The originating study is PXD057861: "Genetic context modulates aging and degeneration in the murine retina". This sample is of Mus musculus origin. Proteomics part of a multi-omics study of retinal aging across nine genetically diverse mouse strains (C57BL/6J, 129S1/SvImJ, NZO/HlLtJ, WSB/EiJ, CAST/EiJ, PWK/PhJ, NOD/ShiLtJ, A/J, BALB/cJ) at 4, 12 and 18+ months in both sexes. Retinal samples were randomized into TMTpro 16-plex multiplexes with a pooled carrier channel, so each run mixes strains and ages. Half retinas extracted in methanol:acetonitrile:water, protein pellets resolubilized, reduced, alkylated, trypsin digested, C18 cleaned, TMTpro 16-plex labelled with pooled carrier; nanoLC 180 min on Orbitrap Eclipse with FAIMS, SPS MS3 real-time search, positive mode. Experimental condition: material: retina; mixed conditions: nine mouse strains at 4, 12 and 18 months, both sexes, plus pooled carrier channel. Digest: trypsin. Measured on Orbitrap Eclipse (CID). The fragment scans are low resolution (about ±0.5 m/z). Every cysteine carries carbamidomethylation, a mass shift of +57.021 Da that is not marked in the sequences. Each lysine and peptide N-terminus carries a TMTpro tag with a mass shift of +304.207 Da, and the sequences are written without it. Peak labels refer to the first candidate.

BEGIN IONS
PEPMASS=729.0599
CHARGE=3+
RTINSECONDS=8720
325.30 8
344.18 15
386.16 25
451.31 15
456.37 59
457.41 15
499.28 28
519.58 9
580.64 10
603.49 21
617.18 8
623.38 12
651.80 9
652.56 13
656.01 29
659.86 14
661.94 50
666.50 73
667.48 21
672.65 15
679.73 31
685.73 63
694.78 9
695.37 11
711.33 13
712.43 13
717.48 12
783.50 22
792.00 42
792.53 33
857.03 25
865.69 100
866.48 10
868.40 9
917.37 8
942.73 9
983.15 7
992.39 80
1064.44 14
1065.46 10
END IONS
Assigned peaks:
m/z 456.37: y5
m/z 457.41: y5 isotope
m/z 519.58: b2
m/z 603.49: y6
m/z 666.50: b3
m/z 667.48: b3 isotope
m/z 792.00: b12++
m/z 865.69: y8 or b13++
m/z 942.73: b15++
m/z 983.15: b16-H2O++
m/z 992.39: b16++
Potential peptides: {"TLFPGQGNNSYVFPGVAL": 0.90}
Chemical formula: C96[13C]7H154N22[15N]2O28; Monoisotopic mass: 2184.1540 Da; Intensity explained: 45%; Bond coverage: 6 of 17; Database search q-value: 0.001; Species: Mus musculus; Peptide ends: one end was not made by the enzyme